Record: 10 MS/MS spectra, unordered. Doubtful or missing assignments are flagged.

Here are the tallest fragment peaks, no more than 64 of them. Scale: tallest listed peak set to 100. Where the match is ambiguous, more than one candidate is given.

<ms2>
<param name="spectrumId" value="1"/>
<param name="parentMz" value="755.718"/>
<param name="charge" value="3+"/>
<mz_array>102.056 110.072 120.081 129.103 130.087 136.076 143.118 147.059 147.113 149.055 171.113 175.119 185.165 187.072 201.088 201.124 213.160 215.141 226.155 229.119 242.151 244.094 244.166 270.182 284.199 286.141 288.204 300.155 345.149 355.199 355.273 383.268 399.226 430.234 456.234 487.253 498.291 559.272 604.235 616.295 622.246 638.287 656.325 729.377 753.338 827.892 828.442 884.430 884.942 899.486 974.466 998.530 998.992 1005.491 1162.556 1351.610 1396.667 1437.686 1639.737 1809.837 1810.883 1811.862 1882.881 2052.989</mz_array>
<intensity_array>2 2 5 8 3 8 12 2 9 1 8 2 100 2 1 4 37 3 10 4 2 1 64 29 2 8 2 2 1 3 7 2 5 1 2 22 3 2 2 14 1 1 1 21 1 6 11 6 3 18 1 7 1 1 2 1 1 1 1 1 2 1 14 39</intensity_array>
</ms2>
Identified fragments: none made
Possible sequences: no reliable match
Measured neutral mass: 2264.132 Da

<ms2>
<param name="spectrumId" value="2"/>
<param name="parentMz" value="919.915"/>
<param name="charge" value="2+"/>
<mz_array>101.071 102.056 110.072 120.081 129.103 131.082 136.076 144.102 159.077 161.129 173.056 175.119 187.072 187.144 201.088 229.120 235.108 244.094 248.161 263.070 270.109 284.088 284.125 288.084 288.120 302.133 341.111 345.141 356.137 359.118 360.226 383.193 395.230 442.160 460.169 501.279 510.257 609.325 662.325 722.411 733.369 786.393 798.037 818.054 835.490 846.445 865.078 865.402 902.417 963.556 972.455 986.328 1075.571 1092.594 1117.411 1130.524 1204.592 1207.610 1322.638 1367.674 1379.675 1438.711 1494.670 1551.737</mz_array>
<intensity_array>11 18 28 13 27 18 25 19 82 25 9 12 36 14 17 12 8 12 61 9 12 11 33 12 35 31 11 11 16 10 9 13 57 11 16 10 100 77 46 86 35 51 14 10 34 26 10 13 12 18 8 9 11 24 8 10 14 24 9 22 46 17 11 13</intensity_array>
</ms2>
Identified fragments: none made
Possible sequences: no reliable match
Measured neutral mass: 1837.815 Da

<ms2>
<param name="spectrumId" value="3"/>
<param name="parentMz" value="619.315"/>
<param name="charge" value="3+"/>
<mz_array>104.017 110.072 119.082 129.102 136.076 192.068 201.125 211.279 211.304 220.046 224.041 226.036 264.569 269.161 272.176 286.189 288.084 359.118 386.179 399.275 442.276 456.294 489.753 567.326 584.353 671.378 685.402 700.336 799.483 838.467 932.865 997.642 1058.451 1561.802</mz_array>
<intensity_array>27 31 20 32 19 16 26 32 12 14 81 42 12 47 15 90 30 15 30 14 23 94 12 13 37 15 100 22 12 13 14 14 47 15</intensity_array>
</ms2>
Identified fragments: 286.19: y2+ | 399.28: y3+ | 456.29: y4+ | 584.35: y5+ | 685.40: y6+ | 386.18: b3+ | 700.34: b7+ | 1058.45: b11+ | 269.16: y2-NH3+ | 567.33: y5-NH3+ | 288.08: internal GDD | 359.12: internal AGDD | 110.07: imm(H)
Possible sequences:
1. TFHTGGVAGDDITQGLPR[+14.0157], low
Measured neutral mass: 1854.923 Da

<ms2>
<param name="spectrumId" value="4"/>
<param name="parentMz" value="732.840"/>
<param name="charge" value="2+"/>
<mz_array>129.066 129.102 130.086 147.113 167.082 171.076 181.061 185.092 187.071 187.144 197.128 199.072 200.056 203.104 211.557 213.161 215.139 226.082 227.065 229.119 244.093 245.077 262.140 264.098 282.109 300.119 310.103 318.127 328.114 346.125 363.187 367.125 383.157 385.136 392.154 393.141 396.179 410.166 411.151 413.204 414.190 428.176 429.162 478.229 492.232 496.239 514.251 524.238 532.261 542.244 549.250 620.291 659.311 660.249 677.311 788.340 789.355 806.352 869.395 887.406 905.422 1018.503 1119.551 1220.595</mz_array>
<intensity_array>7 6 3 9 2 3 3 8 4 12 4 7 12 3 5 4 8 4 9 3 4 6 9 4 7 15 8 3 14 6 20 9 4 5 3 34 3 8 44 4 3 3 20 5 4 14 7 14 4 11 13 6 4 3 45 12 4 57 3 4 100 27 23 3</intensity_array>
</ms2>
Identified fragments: 147.11: y1+ | 262.14: y2+ | 363.19: y3+ | 492.23: y4+ | 549.25: y5+ | 620.29: y6+ | 677.31: y7+ | 806.35: y8+ | 905.42: y9+ | 1018.50: y10+ | 1119.55: y11+ | 1220.60: y12+ | 245.08: b2+ | 346.13: b3+ | 129.10: y1-H2O+ | 130.09: y1-NH3+ | 788.34: y8-H2O+ | 887.41: y9-H2O+ | 227.07: b2-H2O+ | 328.11: b3-H2O+ | 429.16: b4-H2O+ | 542.24: b5-H2O+ | 318.13: a3+ | 129.07: internal GA | 185.09: internal TT-H2O | 187.07: internal EG | 187.14: internal TI-CO | 197.13: internal TI-H2O | 203.10: internal TT | 213.16: internal IV | 215.14: internal TI | 229.12: internal VE
Possible sequences:
1. EN[+0.9840]TTIVEGAGETDK, high
Modifications: deamidation on N2; Theoretical neutral mass: 1463.6627 Da; Matched intensity: 65%; Bond coverage: 12 of 13; Species: Bacillus subtilis; Measured neutral mass: 1463.665 Da; Stretches of unproven order: E1-N2

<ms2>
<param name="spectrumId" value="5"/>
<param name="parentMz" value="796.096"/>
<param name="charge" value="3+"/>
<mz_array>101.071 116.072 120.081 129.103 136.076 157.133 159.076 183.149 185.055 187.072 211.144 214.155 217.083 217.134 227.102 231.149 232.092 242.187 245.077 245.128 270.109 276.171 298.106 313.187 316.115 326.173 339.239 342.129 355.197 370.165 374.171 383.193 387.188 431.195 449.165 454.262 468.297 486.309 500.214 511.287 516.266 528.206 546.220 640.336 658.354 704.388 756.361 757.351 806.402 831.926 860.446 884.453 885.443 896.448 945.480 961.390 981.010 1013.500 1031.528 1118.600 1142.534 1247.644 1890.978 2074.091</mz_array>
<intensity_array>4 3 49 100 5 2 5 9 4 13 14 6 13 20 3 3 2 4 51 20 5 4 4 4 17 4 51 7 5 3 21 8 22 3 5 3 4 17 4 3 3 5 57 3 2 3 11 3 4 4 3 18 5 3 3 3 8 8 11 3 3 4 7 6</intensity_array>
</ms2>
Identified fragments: none made
Possible sequences: unassigned
Measured neutral mass: 2385.266 Da

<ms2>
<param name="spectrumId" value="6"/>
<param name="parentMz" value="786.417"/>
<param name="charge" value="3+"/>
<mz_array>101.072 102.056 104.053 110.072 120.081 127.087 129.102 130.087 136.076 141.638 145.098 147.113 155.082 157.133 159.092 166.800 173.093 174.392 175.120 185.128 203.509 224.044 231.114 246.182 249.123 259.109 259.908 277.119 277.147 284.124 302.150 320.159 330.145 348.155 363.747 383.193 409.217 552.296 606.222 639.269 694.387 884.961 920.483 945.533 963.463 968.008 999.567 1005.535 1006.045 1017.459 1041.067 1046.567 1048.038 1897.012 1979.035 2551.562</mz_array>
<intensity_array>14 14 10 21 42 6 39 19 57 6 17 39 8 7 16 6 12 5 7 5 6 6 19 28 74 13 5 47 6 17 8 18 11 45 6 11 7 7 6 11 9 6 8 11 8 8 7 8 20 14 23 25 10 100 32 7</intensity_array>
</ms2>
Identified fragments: 147.11: y1+ | 246.18: y2+ | 945.53: y8+ | 1046.57: y9+ | 694.39: y12++ | 884.96: y15++ | 920.48: y16++ | 1897.01: y17+ | 1005.54: y18++ | 1041.07: y19++ | 277.12: b2+ | 348.16: b3+ | 129.10: y1-H2O+ | 130.09: y1-NH3+ | 259.11: b2-H2O+ | 330.15: b3-H2O+ | 1048.04: b19-NH3++ | 102.06: a1+ | 249.12: a2+ | 320.16: a3+ | 145.10: internal AT-CO | 155.08: internal AT-H2O | 157.13: internal AL-CO | 173.09: internal AT | 185.13: internal AL | 110.07: imm(H) | 120.08: imm(F)
Possible sequences:
1. EFALGATHE[+14.0157]EVITSLVRDEVK, moderate
2. EFALGATHEE[+14.0157]VITSLVRDEVK, very low
Species: Bacillus subtilis; Measured neutral mass: 2356.229 Da

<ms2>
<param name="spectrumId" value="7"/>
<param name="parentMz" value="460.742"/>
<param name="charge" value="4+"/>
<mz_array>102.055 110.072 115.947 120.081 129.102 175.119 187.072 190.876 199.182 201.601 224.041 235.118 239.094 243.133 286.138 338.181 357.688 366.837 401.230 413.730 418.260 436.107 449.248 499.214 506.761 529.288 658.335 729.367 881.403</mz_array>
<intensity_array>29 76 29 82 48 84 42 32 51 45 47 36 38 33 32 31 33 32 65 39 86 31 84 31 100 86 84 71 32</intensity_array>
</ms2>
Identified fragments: 175.12: y1+ | 243.13: y4++ | 413.73: y7++ | 449.25: y8++ | 506.76: y9++ | 338.18: y9+++ | 401.23: b3+ | 529.29: b4+ | 658.34: b5+ | 729.37: b6+ | 187.07: internal DA | 286.14: internal AVD | 102.06: imm(E)
Possible sequences:
1. RMLQEAVDALIDN[-17.0265]GRR, moderate
Measured neutral mass: 1838.939 Da

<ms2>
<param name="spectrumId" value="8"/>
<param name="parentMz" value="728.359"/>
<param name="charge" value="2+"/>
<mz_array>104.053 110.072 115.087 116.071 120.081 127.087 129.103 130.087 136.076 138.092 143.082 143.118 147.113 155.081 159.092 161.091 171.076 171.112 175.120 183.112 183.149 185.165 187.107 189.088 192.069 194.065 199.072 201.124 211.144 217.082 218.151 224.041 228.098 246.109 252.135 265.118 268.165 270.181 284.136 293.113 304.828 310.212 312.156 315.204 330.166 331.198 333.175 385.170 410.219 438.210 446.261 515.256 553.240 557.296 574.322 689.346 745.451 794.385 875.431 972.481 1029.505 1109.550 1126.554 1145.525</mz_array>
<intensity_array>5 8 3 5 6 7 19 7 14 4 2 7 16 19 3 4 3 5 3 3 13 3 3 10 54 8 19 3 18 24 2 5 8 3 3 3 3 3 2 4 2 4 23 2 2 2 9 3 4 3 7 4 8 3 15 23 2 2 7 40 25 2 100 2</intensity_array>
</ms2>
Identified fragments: 147.11: y1+ | 333.18: y3+ | 446.26: y4+ | 574.32: y5+ | 689.35: y6+ | 875.43: y7+ | 438.21: y7++ | 972.48: y8+ | 1029.51: y9+ | 515.26: y9++ | 1126.55: y10+ | 217.08: b2+ | 330.17: b3+ | 129.10: y1-H2O+ | 130.09: y1-NH3+ | 557.30: y5-NH3+ | 199.07: b2-H2O+ | 312.16: b3-H2O+ | 189.09: a2+ | 127.09: internal PG-CO | 143.12: internal IG-CO | 155.08: internal PG | 171.11: internal IG | 183.15: internal LP-CO | 211.14: internal LP | 252.14: internal PGP | 268.17: internal LPG | 553.24: internal PGPWN[+0.9840] | 159.09: imm(W)
Possible sequences:
1. DTLPGPWN[+0.9840]QIGEK, very high
Modifications: deamidation on N8; Theoretical neutral mass: 1454.7042 Da; Matched intensity: 70%; Bond coverage: 10 of 12; Species: Bacillus subtilis; Measured neutral mass: 1454.703 Da; Stretches of unproven order: D1-T2, G11-E12

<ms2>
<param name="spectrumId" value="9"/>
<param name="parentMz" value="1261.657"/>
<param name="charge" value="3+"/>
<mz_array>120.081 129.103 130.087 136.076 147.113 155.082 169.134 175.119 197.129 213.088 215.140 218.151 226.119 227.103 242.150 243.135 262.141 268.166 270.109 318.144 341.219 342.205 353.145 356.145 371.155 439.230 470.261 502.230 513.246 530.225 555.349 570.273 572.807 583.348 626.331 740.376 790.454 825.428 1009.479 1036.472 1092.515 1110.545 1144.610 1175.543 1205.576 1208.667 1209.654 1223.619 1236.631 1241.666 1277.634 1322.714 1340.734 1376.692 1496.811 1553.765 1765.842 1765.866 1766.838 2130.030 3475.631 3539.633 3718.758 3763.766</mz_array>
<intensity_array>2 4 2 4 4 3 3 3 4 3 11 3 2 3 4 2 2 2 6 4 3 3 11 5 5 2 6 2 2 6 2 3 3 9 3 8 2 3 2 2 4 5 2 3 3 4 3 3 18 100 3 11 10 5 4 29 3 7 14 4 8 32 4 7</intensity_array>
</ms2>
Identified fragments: 147.11: y1+ | 218.15: y2+ | 1236.63: y11+ | 1553.77: y14+ | 1765.84: y16+ | 242.15: b3+ | 341.22: b4+ | 470.26: b5+ | 583.35: b6+ | 1208.67: b11+ | 1322.71: b12+ | 129.10: y1-H2O+ | 130.09: y1-NH3+ | 790.45: b8-H2O+ | 555.35: a6+ | 270.11: internal PGD | 318.14: internal PGY | 342.21: internal LVE | 371.16: internal PGDT | 513.25: internal LPQC[+71.0371] | 530.23: internal PDPGY | 626.33: internal PQC[+71.0371]LL | 740.38: internal PQC[+71.0371]LLN | 136.08: imm(Y)
Possible sequences:
1. AGLVELPQC[+71.0371]LLNPGDTILVPDPGYPDYWSGVTLAK, high
Species: Bacillus subtilis; Measured neutral mass: 3781.949 Da

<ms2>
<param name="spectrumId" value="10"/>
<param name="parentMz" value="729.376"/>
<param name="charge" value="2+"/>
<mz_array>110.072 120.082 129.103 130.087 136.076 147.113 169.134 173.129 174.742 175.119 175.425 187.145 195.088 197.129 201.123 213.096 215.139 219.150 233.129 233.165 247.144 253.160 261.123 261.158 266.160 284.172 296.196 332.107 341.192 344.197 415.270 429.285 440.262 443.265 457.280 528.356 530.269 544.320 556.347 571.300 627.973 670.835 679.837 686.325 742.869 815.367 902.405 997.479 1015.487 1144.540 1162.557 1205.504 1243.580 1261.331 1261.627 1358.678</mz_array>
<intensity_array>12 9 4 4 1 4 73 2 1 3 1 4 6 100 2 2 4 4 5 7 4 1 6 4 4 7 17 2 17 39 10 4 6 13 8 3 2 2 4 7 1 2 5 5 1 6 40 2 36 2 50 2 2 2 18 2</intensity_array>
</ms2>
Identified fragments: 147.11: y1+ | 284.17: y2+ | 341.19: y3+ | 440.26: y4+ | 571.30: y5+ | 686.33: y6+ | 815.37: y7+ | 902.41: y8+ | 1015.49: y9+ | 1162.56: y10+ | 1261.63: y11+ | 1358.68: y12+ | 679.84: y12++ | 197.13: b2+ | 296.20: b3+ | 443.27: b4+ | 556.35: b5+ | 129.10: y1-H2O+ | 130.09: y1-NH3+ | 266.16: y2-H2O+ | 997.48: y9-H2O+ | 1144.54: y10-H2O+ | 670.84: y12-H2O++ | 169.13: a2+ | 415.27: a4+ | 528.36: a5+ | 173.13: internal IS-CO | 195.09: internal GH | 201.12: internal IS | 219.15: internal VF-CO | 233.17: internal FI-CO | 247.14: internal VF | 261.16: internal FI | 332.11: internal SED | 344.20: internal PVF | 457.28: internal PVFI | 110.07: imm(H) | 120.08: imm(F)
Possible sequences:
1. VPVFISEDMVGHK, very high
Modifications: none; Theoretical neutral mass: 1456.7384 Da; Matched intensity: 92%; Bond coverage: 12 of 12; Species: Bacillus subtilis; Measured neutral mass: 1456.737 Da; Termini: one end was not made by the enzyme; Stretches of unproven order: none

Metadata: Sampled organism(s): Bacillus subtilis subsp. subtilis str. 168. The peptides result from digestion with trypsin. For these measurements the instrument was Q Exactive.